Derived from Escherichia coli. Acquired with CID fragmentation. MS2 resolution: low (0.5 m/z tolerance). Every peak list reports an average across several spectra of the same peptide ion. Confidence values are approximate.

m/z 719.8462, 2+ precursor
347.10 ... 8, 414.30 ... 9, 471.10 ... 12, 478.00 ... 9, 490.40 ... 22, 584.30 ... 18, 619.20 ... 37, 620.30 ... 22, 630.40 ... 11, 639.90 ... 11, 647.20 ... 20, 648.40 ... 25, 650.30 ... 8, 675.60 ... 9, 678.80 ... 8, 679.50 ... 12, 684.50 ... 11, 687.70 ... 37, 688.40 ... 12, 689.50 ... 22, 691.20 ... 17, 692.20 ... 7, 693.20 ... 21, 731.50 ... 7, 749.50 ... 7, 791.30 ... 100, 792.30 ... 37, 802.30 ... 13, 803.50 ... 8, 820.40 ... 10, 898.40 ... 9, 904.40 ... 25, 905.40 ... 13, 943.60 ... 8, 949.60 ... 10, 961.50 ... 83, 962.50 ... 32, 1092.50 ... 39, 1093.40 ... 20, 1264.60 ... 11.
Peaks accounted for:
791.30 y7
961.50 y9
1092.50 y10
619.20 y5
792.30 y7 M+1
962.50 y9 M+1
648.40 b7
904.40 y8
490.40 y4
1093.40 y10 M+1
905.40 y8 M+1
802.30 b9-H2O
639.90 y12-H2O 2+
684.50 y13 2+
1264.60 b13
820.40 b9
949.60 b10
478.00 b5
347.10 b4
943.60 y9-H2O
749.50 b8
731.50 b8-H2O
Best match: AAGM(ox)MGLTAEMLAR
Match confidence: fairly high, 95%
Could also be: none in contention
Chemical formula: C58H103N17O19S3; Explained intensity: 67%; Organism: Escherichia coli; Order not fixed by the main ion series: A2-M4, M11-A13